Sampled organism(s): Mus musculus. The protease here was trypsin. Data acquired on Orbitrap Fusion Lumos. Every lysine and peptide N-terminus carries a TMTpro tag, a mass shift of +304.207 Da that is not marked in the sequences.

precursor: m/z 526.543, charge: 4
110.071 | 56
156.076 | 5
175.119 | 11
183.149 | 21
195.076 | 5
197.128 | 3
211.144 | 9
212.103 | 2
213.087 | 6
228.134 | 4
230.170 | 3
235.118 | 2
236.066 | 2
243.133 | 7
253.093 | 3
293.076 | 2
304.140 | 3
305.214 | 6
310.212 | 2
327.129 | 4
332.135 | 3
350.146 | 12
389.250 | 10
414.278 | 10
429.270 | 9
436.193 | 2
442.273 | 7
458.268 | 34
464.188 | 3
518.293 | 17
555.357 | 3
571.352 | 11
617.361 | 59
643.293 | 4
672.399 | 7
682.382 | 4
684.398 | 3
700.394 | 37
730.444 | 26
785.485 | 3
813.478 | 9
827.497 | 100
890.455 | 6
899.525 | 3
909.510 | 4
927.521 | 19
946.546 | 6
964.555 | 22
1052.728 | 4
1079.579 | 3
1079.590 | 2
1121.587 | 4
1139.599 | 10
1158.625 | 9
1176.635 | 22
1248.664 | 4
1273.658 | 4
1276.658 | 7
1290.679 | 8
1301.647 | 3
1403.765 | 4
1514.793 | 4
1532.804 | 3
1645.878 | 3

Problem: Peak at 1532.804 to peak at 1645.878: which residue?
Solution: A difference of 113.074 is observed; it matches leucine or isoleucine (L/I), residue mass 113.084.

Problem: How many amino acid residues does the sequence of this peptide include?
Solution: It contains 15 residues.

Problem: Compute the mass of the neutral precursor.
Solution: Evaluating 4 × (m/z − 1.00728) gives 2102.143 Da.

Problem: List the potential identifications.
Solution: H[+15.9949]LEINPDHPIVETLR, probability 0.90

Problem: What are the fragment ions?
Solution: 175.119 = y1 | 389.250 = y3 | 518.293 = y4 | 617.361 = y5 | 730.444 = y6 | 827.497 = y7 | 964.555 = y8 | 1079.590 = y9 | 1176.635 = y10 | 1290.679 = y11 | 1403.765 = y12 | 1532.804 = y13 | 1645.878 = y14 | 458.268 = b1 | 571.352 = b2 | 700.394 = b3 | 813.478 = b4 | 927.521 = b5 | 1139.599 = b7 | 1276.658 = b8 | 946.546 = y8-H2O | 1158.625 = y10-H2O | 1273.658 = y11-NH3 | 1514.793 = y13-H2O | 682.382 = b3-H2O | 909.510 = b5-H2O | 1121.587 = b7-H2O | 672.399 = a3 | 785.485 = a4 | 899.525 = a5 | 1248.664 = a8 | 183.149 = internal-PI-CO | 211.144 = internal-PI | 212.103 = internal-NP | 213.087 = internal-PD | 228.134 = internal-IN | 235.118 = internal-HP | 243.133 = internal-LE | 253.093 = internal-DH | 310.212 = internal-PIV | 327.129 = internal-NPD | 350.146 = internal-PDH | 464.188 = internal-NPDH | 110.071 = immonium H | 305.214 = tag ion

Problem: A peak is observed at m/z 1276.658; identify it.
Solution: m/z 1276.658 is labelled b8, which refers to the first 8 residues (HLEINPDH), charge 1+.

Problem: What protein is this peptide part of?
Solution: Heat shock protein HSP 90-beta (Hsp90ab1, P11499), residues 625 to 639.